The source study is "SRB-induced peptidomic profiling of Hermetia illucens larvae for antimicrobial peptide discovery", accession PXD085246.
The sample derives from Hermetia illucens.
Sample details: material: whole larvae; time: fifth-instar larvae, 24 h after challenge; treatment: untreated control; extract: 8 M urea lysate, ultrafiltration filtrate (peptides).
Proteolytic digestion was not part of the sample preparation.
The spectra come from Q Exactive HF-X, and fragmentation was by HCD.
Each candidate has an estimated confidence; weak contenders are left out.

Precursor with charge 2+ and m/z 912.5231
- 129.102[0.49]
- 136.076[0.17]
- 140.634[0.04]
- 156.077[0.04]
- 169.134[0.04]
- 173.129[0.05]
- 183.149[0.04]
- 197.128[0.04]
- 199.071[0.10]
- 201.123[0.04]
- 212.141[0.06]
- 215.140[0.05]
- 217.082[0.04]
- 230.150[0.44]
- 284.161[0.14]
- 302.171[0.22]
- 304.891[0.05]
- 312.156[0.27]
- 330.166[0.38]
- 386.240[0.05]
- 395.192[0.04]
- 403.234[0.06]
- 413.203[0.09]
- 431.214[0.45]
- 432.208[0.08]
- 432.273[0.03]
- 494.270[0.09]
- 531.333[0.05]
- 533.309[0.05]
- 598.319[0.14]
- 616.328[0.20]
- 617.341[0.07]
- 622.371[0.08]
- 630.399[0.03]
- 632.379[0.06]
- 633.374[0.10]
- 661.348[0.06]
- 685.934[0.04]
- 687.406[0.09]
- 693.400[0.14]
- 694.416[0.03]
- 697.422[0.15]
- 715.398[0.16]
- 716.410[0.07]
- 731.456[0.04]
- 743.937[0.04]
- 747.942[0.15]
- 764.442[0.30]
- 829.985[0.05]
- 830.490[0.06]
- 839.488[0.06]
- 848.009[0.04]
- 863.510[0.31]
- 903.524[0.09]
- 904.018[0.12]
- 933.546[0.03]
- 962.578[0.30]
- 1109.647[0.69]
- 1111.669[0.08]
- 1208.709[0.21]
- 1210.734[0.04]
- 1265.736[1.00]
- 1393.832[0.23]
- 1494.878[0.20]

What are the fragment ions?
173.129 int SI-CO
197.128 int IT-H2O
199.071 b_2-H2O
201.123 int SI
212.141 int TK-H2O
215.140 int IT
217.082 b_2
230.150 int TK
302.171 a_3
312.156 b_3-H2O
330.166 b_3
386.240 int TKGV
403.234 int GVFV
413.203 b_4-H2O
431.214 b_4
494.270 y_4
598.319 b_6-H2O
616.328 b_6
622.371 y_5
633.374 y_12^2
687.406 a_7
693.400 y_6
697.422 y_13^2
715.398 b_7
743.937 b_14^2
747.942 y_14^2
764.442 y_7
829.985 b_16^2
830.490 b_16^2 isotope
839.488 y_16-NH3^2
848.009 y_16^2
863.510 y_8
903.524 precursor-H2O^2
904.018 precursor-NH3^2
962.578 y_9
1109.647 y_10
1208.709 y_11
1265.736 y_12
1393.832 y_13
1494.878 y_14

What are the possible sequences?
[+42.0106]-SSITKGVFVVAAKRTAF (prob. 99%)